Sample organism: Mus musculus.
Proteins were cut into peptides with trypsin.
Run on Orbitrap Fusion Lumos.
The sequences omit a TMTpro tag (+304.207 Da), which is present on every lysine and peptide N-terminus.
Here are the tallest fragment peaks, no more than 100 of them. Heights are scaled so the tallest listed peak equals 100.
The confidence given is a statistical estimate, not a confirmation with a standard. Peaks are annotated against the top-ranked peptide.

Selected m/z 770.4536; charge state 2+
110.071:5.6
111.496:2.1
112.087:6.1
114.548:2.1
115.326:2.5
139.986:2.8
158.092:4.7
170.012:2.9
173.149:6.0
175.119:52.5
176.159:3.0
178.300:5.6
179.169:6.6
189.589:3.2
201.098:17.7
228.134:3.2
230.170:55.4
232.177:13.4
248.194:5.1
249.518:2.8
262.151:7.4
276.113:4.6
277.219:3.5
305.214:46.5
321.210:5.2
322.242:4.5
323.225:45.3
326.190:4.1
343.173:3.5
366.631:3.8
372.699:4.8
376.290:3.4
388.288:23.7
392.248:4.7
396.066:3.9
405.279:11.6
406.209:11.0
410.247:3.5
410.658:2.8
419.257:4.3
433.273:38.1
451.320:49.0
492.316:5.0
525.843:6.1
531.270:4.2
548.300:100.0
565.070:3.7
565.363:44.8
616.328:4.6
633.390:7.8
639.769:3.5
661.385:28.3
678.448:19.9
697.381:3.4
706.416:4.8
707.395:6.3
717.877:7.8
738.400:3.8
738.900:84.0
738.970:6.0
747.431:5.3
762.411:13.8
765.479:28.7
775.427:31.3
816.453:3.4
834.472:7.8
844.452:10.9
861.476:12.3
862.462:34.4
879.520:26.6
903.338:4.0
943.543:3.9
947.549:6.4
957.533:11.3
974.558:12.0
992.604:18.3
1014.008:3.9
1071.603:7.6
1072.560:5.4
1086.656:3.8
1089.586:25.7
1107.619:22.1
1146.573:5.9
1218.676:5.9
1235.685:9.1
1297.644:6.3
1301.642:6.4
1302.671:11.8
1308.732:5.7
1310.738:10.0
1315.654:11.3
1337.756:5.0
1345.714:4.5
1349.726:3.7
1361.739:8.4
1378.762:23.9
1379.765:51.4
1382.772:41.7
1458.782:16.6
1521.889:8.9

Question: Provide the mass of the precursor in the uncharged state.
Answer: The m/z less the proton mass (1.00728), all multiplied by 2, is 1538.893 Da.

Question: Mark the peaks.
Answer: 451.320 [y1 +K]; 565.363 [y2 +N]; 678.448 [y3 +L]; 765.479 [y4 +S]; 879.520 [y5 +N]; 992.604 [y6 +I]; 433.273 [b1 +Q]; 548.300 [b2 +D]; 661.385 [b3 +I]; 775.427 [b4 +N]; 862.462 [b5 +S]; 1089.586 [b7 +LN]; 531.270 [b2-17]; 844.452 [b5-18]; 957.533 [b6-18]; 1072.560 [b7-17]; 405.279 [a1]; 633.390 [a3]; 747.431 [a4]; 305.214 [intact tag]

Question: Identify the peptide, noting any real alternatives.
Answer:
- QDINSLNK - 99%

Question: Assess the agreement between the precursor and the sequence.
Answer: The error is +0.8 ppm relative to the theoretical m/z of 770.4530.

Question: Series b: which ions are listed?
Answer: b1, b2, b3, b4, b5 and b7.

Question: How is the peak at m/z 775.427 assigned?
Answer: The m/z 775.427 peak is b4, meaning the first 4 residues (QDIN), charge 1+.